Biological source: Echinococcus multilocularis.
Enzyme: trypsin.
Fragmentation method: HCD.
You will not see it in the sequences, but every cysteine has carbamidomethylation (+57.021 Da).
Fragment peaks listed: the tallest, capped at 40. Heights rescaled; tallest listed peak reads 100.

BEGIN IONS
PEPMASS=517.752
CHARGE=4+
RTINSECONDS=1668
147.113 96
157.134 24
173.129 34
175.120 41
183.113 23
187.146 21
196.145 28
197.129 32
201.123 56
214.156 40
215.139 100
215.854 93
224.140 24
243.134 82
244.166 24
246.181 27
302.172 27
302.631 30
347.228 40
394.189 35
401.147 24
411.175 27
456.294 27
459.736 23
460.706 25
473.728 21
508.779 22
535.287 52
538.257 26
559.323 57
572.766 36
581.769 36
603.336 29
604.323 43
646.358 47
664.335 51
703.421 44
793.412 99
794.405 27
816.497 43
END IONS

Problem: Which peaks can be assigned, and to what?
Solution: y1+ +K at 147.113 | y2+ +V at 246.181 | y3+ +T at 347.228 | y5+ +GM at 535.287 | y6+ +E at 664.335 | b2+ +LE at 243.134 | b8++ at 473.728 | b9++ +E at 538.257 | b10++ +S at 581.769 | b10-H2O++ at 572.766 | a2+ at 215.139

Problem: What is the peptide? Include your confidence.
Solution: LEVCHLGHESLEEGMTVK (99%)

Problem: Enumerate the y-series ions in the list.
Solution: y1, y2, y3, y5 and y6.

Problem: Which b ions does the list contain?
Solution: b2, b8, b9 and b10.